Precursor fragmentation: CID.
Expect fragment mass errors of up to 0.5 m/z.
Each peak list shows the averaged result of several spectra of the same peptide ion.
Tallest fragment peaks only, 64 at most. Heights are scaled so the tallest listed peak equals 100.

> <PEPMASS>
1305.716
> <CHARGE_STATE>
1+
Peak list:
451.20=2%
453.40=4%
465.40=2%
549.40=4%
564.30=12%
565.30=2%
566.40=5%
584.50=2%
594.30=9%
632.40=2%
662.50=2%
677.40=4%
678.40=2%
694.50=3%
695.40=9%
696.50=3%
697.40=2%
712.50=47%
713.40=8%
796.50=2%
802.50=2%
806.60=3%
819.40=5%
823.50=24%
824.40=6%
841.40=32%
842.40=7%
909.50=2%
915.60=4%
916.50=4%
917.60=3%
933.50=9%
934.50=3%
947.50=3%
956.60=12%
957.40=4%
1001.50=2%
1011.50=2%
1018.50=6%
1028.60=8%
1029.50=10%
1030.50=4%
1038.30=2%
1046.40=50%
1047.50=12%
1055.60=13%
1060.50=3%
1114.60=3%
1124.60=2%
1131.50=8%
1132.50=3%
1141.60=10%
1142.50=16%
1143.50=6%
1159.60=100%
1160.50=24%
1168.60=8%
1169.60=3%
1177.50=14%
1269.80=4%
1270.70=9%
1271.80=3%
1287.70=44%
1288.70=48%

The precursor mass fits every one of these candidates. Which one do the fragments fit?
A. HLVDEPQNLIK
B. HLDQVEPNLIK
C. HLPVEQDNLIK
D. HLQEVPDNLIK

Chosen: A (HLVDEPQNLIK). b and y ions matched in the spectrum: 11 for A, 8 for B, 6 for C and 6 for D.

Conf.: 99%
Identified fragments: b5 (594.30) | y6-NH3 (695.40) | y6-NH3 13C (696.50) | y6 (712.50) | y6 13C (713.40) | y7-H2O (823.50) | y7-H2O 13C (824.40) | y7 (841.40) | y7 13C (842.40) | b8 (933.50) | b8 13C (934.50) | y8 (956.60) | y8 13C (957.40) | b9-H2O (1028.60) | b9 (1046.40) | b9 13C (1047.50) | y9 (1055.60) | b10-H2O (1141.60) | b10 (1159.60) | b10 13C (1160.50) | precursor-H2O (1287.70) | precursor-NH3 (1288.70)